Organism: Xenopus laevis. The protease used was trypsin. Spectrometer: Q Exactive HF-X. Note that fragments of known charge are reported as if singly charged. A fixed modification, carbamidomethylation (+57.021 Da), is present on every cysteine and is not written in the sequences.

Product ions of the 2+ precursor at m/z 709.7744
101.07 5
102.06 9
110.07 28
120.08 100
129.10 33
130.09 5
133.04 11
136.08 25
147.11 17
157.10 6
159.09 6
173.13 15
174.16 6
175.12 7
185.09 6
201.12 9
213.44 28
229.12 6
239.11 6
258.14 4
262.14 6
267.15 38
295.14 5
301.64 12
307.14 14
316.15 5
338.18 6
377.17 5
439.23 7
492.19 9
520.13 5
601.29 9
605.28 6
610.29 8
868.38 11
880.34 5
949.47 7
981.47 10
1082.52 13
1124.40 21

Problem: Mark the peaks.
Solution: 147.11 = y1 +K; 262.14 = y2 +D; 377.17 = y3 +D; 492.19 = y4 +D; 605.28 = y5 +I; 880.34 = y7 +CD; 1124.40 = y9 +DE; 295.14 = b2 +FF; 129.10 = y1-H2O; 130.09 = y1-NH3; 267.15 = a2; 201.12 = DI-CO internal; 229.12 = DI internal; 520.13 = DECD internal; 102.06 = imm E; 120.08 = imm F; 133.04 = imm C(cam)

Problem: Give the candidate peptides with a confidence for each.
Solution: FFDECDIDDDK
Assignment confidence: 99%
Other contenders: none found